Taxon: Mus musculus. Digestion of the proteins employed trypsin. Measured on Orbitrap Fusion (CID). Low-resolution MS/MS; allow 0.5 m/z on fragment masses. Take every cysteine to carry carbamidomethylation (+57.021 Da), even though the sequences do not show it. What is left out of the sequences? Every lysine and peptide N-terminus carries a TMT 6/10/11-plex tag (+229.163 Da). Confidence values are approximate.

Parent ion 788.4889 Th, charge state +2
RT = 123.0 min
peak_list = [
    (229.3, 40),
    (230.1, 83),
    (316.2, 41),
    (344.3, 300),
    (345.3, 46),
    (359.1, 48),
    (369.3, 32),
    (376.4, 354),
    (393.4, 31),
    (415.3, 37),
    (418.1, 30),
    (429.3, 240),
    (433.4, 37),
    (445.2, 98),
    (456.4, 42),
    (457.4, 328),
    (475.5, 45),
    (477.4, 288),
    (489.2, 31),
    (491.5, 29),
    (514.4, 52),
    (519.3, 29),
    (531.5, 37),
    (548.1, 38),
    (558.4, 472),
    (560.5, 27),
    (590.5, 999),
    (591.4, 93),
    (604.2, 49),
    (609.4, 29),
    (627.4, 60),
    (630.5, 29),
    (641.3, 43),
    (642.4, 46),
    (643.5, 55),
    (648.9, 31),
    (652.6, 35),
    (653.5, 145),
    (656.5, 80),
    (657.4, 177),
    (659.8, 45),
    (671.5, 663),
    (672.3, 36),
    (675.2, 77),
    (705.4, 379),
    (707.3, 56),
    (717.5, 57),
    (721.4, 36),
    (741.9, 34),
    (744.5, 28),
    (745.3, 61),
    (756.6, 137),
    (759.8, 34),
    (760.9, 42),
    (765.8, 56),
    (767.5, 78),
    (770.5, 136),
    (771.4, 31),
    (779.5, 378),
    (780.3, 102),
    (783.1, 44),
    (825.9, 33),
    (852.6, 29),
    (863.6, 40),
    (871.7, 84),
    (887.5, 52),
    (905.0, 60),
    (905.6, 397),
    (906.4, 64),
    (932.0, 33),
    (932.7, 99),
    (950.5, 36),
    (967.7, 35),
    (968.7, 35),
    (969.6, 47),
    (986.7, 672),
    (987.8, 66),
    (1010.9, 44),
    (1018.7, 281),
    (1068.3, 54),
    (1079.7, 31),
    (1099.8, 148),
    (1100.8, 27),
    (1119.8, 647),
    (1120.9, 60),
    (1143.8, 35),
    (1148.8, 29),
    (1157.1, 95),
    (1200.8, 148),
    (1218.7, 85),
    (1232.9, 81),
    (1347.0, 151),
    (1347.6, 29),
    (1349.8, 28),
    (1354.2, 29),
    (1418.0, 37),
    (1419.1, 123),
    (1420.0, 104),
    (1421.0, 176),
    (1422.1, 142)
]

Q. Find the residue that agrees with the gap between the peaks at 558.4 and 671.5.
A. The gap is 113.1, which matches leucine or isoleucine (L/I), residue mass 113.1.

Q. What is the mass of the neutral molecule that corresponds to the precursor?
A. 1574.963 Da, the result of (m/z minus 1.00728) times 2.

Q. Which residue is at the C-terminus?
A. Lysine (K).

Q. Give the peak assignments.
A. 376.4 is y1 +K, 477.4 is y2 +T, 590.5 is y3 +I, 705.4 is y4 +D, 905.6 is y6 +LS, 1018.7 is y7 +L, 1119.8 is y8 +T, 1232.9 is y9 +I, 344.3 is b1 +N, 457.4 is b2 +I, 558.4 is b3 +T, 671.5 is b4 +L, 871.7 is b6 +LS, 986.7 is b7 +D, 1099.8 is b8 +I, 1200.8 is b9 +T, 653.5 is b4-H2O, 767.5 is b5-NH3, 968.7 is b7-H2O, 969.6 is b7-NH3, 429.3 is a2, 643.5 is a4, 756.6 is a5, 779.5 is precursor-H2O 2+, 591.4 is y3 isotope, 987.8 is b7 isotope, 1100.8 is b8 isotope, 1120.9 is y8 isotope

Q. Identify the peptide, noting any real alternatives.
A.
- NITLLSDITK 99%

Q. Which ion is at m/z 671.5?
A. m/z 671.5 = b4; the first 4 residues (NITL), charge 1+.

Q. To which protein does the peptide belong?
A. Thioredoxin-dependent peroxide reductase, mitochondrial (Prdx3, P20108), residues 158 to 167 (shared; other genes: 1).

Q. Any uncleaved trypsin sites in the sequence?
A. None present.

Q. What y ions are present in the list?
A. y1, y2, y3, y4, y6, y7, y8 and y9.